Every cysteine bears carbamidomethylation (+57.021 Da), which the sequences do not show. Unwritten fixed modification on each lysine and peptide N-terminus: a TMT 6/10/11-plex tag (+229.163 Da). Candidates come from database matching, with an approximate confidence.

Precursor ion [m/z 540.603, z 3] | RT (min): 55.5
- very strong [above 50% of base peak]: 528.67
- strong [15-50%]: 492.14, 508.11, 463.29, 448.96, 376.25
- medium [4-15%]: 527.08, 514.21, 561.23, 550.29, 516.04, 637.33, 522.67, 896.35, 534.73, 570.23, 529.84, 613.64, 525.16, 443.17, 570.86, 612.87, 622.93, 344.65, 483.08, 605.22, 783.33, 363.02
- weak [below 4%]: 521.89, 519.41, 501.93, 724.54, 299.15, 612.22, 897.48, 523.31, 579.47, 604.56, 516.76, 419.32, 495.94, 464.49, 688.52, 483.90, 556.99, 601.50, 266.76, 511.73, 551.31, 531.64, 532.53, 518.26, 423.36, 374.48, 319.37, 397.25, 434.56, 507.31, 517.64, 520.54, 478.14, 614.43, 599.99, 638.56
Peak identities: y1 at 376.25 | y2 at 463.29 | y3 at 550.29 | y4 at 637.33 | y6++ at 419.32 | b1 at 397.25 | b5 at 783.33 | b6 at 896.35 | b6++ at 448.96 | b7++ at 492.14 | b7-H3PO4++ at 443.17 | parent-H3PO4+++ at 508.11 | y2 13C at 464.49 | y3 13C at 551.31 | b6 13C at 897.48
Ranked matches:
  S[+79.9663]SSPDLSSSSK | 60%
  SSS[+79.9663]PDLSSSSK | 25%
  SS[+79.9663]SPDLSSSSK | 10%
Too few site-determining ions to place the modification firmly.
Source protein: Protein furry homolog (Fry, E9Q8I9)
Taxon: Mus musculus
Observed mass: 1618.787 Da

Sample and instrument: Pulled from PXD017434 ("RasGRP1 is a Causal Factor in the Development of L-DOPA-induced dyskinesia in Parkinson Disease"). The biological source of the sample is Mus musculus. Sample conditions: material: striatum; treatment: L-DOPA; extract: phosphopeptide enrichment (Fe-NTA). Proteins were digested with trypsin. Tandem mass spectra were obtained on Orbitrap Fusion by means of CID fragmentation. Fragment masses are of low resolution, good to about 0.5 m/z.